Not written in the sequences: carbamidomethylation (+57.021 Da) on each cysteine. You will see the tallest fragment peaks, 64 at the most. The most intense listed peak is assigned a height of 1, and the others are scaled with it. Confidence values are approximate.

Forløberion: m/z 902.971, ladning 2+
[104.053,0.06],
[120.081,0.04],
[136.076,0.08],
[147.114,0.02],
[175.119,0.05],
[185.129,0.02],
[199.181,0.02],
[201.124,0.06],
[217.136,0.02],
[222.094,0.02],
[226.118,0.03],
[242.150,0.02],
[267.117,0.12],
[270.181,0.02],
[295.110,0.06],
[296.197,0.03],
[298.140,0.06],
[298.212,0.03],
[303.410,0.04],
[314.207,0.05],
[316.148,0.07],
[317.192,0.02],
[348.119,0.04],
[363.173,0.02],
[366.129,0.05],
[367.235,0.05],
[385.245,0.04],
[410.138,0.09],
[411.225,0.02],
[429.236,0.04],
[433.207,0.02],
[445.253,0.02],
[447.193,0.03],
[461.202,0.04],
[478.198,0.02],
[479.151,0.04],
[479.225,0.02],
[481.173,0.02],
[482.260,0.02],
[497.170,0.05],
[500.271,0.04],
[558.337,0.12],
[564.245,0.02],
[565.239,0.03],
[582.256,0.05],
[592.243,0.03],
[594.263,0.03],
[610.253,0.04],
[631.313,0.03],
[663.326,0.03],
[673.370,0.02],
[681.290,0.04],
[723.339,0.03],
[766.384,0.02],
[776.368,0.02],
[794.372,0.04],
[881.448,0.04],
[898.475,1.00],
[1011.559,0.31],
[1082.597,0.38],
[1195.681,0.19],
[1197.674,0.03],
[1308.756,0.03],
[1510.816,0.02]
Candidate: MYDSLLALPQDLQAAR (almost certain)
Mods: none; Molecular formula: C79H129N21O25S; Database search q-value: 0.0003; Order not fixed by the main ion series: M1-Y2, P9-Q10
Marked peaks:
[104.053,0.06] (imm M),
[120.081,0.04] (none),
[136.076,0.08] (imm Y),
[147.114,0.02] (none),
[175.119,0.05] (y1),
[185.129,0.02] (int(LA)),
[199.181,0.02] (none),
[201.124,0.06] (int(SL)),
[217.136,0.02] (none),
[222.094,0.02] (none),
[226.118,0.03] (int(PQ)),
[242.150,0.02] (int(LQ)),
[267.117,0.12] (a2),
[270.181,0.02] (none),
[295.110,0.06] (b2),
[296.197,0.03] (int(SLL-H2O)),
[298.140,0.06] (int(DSL-H2O)),
[298.212,0.03] (int(LLA)),
[303.410,0.04] (none),
[314.207,0.05] (int(SLL)),
[316.148,0.07] (int(DSL)),
[317.192,0.02] (y3),
[348.119,0.04] (int(YDS-H2O)),
[363.173,0.02] (none),
[366.129,0.05] (int(YDS)),
[367.235,0.05] (none),
[385.245,0.04] (int(SLLA)),
[410.138,0.09] (b3),
[411.225,0.02] (none),
[429.236,0.04] (int(DSLL)),
[433.207,0.02] (none),
[445.253,0.02] (y4),
[447.193,0.03] (none),
[461.202,0.04] (none),
[478.198,0.02] (none),
[479.151,0.04] (none),
[479.225,0.02] (none),
[481.173,0.02] (none),
[482.260,0.02] (none),
[497.170,0.05] (b4),
[500.271,0.04] (none),
[558.337,0.12] (y5),
[564.245,0.02] (none),
[565.239,0.03] (none),
[582.256,0.05] (a5),
[592.243,0.03] (b5-H2O),
[594.263,0.03] (none),
[610.253,0.04] (b5),
[631.313,0.03] (none),
[663.326,0.03] (none),
[673.370,0.02] (y6),
[681.290,0.04] (none),
[723.339,0.03] (b6),
[766.384,0.02] (a7),
[776.368,0.02] (b7-H2O),
[794.372,0.04] (b7),
[881.448,0.04] (y8-NH3),
[898.475,1.00] (y8),
[1011.559,0.31] (y9),
[1082.597,0.38] (y10),
[1195.681,0.19] (y11),
[1197.674,0.03] (none),
[1308.756,0.03] (y12),
[1510.816,0.02] (y14)

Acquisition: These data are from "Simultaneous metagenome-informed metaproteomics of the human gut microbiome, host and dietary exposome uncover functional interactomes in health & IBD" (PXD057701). Organisms in this study: Homo sapiens and Mus musculus. The peptides result from digestion with trypsin. Fragmented by HCD.